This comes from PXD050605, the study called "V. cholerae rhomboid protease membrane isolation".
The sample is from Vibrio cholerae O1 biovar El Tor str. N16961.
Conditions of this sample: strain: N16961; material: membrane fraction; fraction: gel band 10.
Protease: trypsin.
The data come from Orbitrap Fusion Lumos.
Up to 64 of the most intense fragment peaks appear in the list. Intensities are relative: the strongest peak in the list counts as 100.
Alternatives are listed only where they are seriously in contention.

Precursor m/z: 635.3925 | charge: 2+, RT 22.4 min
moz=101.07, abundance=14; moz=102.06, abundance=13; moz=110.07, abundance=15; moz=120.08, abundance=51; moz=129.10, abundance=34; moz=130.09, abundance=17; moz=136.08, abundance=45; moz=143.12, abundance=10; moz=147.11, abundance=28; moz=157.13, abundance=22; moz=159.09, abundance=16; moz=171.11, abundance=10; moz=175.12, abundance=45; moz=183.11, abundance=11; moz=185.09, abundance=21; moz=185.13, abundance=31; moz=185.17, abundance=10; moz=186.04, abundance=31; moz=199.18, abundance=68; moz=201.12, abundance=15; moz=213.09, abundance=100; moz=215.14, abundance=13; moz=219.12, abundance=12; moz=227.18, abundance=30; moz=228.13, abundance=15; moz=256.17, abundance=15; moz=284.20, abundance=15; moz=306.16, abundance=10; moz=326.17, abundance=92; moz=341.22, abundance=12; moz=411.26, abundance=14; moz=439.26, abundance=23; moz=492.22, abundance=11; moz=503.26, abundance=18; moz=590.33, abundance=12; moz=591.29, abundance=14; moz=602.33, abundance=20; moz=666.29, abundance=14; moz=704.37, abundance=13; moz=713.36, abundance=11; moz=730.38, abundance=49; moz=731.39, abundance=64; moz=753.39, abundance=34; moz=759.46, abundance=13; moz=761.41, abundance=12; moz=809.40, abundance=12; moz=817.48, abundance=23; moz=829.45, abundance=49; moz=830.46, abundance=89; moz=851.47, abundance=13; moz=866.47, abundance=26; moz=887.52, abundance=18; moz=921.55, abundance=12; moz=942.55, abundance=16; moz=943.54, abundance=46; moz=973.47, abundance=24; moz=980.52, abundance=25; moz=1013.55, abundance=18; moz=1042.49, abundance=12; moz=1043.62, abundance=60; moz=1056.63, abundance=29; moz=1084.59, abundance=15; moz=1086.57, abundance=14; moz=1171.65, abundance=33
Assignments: 147.11 y1 +K, 759.46 y7, 887.52 y8 +Q, 1043.62 y10 +GV, 227.18 b2 +II, 284.20 b3 +G, 129.10 y1-18, 130.09 y1-17, 199.18 a2, 101.07 Q immonium
Ranking: {"IIGVQTDLGLLK": "very likely, 90%"}
Modifications: none | Chemical formula: C58H104N14O17 | Explained intensity: 18% | Bonds covered: 5 of 11 | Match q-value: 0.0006 | Taxon: Vibrio cholerae | Order taken from the database: T6-L11
Probable second peptide in the scan: LAAFLYNLSTR (2+, m/z 634.85): 175.12 y1, 185.13 b2, 256.17 b3, 590.33 y5, 753.39 y6, 866.47 y7, 1013.55 y8, 1084.59 y9